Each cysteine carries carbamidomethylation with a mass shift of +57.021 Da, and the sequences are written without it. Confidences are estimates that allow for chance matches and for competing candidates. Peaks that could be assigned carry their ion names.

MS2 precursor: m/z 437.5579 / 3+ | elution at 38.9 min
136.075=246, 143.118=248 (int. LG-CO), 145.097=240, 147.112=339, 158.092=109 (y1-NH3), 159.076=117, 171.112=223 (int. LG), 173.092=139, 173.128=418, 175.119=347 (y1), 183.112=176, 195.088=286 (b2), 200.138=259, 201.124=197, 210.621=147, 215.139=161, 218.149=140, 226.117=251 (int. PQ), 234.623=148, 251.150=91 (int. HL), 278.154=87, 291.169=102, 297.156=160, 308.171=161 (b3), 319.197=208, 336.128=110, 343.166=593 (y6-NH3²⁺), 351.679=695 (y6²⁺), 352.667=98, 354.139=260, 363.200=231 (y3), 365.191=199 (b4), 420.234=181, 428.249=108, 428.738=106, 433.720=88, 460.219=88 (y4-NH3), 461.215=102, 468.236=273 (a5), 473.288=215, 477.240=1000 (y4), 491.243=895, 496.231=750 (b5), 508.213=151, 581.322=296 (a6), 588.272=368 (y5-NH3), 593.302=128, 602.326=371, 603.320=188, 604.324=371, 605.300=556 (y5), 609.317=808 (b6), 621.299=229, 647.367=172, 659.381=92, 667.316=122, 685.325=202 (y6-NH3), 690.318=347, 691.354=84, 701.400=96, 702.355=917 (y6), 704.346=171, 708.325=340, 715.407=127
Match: GHLGMLPQNSTR
Match probability: 0.99
Molecular formula: C54H91N19O17S | Theoretical neutral mass: 1309.6561 Da | Precursor error: -3.2 ppm | Observed mass: 1309.652 Da | Order not shown by the fragments: G1-H2, S10-T11
Probably co-isolated: SEHPGLSIGDTAK (3+, m/z 437.89): y1 147.112, y2 218.149, y3 319.197, b3 354.139, y5 491.243, b5 508.213, b6 621.299

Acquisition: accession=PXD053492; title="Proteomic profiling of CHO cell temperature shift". Material from Cricetulus griseus was analysed. Recorded for this sample: strain: CHO-K1 (monoclonal antibody producing); material: cells; medium: SFM-II; treatment: 37 °C (no shift). Protease for the digest: trypsin. The instrument in this experiment was Orbitrap Eclipse; ions were fragmented by HCD.